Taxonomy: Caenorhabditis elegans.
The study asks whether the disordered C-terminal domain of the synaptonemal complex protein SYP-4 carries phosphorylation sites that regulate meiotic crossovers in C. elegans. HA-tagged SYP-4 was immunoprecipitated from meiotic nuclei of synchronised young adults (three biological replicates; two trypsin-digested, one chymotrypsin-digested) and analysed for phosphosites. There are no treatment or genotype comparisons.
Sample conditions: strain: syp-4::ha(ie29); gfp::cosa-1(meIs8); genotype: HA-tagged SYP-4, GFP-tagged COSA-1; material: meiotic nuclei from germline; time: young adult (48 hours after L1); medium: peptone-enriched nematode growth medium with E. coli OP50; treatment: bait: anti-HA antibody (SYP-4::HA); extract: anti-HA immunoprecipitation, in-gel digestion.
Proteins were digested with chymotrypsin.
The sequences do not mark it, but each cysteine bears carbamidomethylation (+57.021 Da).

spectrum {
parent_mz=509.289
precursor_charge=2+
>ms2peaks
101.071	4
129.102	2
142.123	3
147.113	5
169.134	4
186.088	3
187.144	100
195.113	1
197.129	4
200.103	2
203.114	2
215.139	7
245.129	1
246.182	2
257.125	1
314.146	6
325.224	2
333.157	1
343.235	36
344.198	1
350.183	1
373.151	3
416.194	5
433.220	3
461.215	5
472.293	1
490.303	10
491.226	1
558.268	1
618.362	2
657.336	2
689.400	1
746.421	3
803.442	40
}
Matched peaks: 147.113 y1 +K; 246.182 y2 +V; 343.235 y3 +P; 490.303 y4 +F; 618.362 y5 +Q; 689.400 y6 +A; 746.421 y7 +G; 803.442 y8 +G; 215.139 b2 +TI; 129.102 y1-18; 325.224 y3-18; 472.293 y4-18; 197.129 b2-18; 657.336 b7-18; 187.144 a2; 186.088 GGA internal; 200.103 AQ internal; 245.129 FP internal; 257.125 GAQ internal; 314.146 GGAQ internal; 344.198 FPV internal; 101.071 immonium Q
Shortlist:
- TIGGAQFPVK (near certain, 99%)
Mods: none
Share of listed intensity explained: 89%
Cleavages seen: 8 of 9
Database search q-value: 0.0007
Source protein: Aspartic protease 1 (asp-1, G5EEI4)
Position in protein: 325-334
Taxon: Caenorhabditis elegans
Observed mass: 1016.563 Da
Specificity: one end was not made by the enzyme
Residues whose order the peaks leave open: T1-I2